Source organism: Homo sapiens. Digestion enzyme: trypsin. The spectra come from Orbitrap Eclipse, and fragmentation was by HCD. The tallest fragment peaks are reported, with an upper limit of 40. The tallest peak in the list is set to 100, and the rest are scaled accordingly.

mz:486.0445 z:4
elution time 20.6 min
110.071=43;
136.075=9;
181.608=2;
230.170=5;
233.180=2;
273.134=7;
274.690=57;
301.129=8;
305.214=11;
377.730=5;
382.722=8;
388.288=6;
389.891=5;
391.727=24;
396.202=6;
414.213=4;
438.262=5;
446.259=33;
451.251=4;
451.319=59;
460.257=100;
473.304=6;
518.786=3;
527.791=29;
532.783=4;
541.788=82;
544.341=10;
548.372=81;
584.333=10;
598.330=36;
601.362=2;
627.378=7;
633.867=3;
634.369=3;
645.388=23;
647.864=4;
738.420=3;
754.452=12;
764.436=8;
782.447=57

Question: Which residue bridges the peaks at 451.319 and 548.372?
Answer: The difference is 97.053, which corresponds to proline (P), residue mass 97.053.

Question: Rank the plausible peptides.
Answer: (+304.21)-PAATHHYLVVPK(+304.21) (0.99)

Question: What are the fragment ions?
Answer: [(451.319, "y1"), (548.372, "y2"), (274.690, "y2^2+"), (473.304, "b2"), (544.341, "b3"), (645.388, "b4"), (782.447, "b5"), (391.727, "b5^2+"), (460.257, "b6^2+"), (541.788, "b7^2+"), (598.330, "b8^2+"), (647.864, "b9^2+"), (627.378, "b4-H2O"), (764.436, "b5-H2O"), (382.722, "b5-H2O^2+"), (451.251, "b6-H2O^2+"), (532.783, "b7-H2O^2+"), (754.452, "a5"), (273.134, "HY-CO internal"), (301.129, "HY internal"), (414.213, "HYL internal"), (110.071, "immonium H"), (136.075, "immonium Y"), (305.214, "cleaved tag")]

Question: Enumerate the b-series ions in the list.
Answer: b2, b3, b4, b5, b6, b7, b8 and b9.

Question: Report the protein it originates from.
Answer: Adenosine 5'-monophosphoramidase HINT3 (HINT3, Q9NQE9), residues 79 to 90.

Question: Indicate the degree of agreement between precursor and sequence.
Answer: theoretical_mz=486.0446; error=-0.2 ppm.

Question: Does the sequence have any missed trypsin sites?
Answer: Missed cleavages: none.